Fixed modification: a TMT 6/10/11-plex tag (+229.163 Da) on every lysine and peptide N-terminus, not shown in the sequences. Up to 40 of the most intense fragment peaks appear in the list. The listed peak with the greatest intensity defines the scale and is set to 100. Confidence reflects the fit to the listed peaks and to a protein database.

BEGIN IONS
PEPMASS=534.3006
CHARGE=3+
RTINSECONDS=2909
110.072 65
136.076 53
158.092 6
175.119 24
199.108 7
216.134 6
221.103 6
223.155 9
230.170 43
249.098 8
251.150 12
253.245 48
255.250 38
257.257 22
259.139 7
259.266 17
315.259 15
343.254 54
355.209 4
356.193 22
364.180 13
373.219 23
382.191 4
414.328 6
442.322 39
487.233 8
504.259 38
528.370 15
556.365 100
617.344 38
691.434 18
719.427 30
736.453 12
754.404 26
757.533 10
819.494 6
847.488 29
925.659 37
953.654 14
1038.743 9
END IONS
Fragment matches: 175.119 y1, 373.219 y3, 504.259 y4, 617.344 y5, 754.404 y6, 343.254 b1, 442.322 b2, 556.365 b3, 719.427 b4, 847.488 b5, 158.092 y1-NH3, 259.139 y2-NH3, 355.209 y3-H2O, 356.193 y3-NH3, 487.233 y4-NH3, 315.259 a1, 414.328 a2, 528.370 a3, 691.434 a4, 819.494 a5, 199.108 int. PT, 223.155 int. HL-CO, 251.150 int. HL, 382.191 int. HLM, 110.072 imm H, 136.076 imm Y, 230.170 cleaved tag
Candidates, best first: {"LVNYQHLMPTR": "99%"}
Modified residues: only the fixed ones
Calculated monoisotopic mass: 1599.8758 Da
Precursor mass error: +2.6 ppm
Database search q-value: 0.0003
Measured neutral mass: 1599.880 Da
Order taken from the database: P9-T10

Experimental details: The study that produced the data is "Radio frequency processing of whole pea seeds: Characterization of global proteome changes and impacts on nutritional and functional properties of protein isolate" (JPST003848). The sample was sourced from Lathyrus oleraceus subsp. oleraceus. Recorded for this sample: material: seed protein isolate. Proteolytic enzyme: trypsin. The instrument was Q Exactive.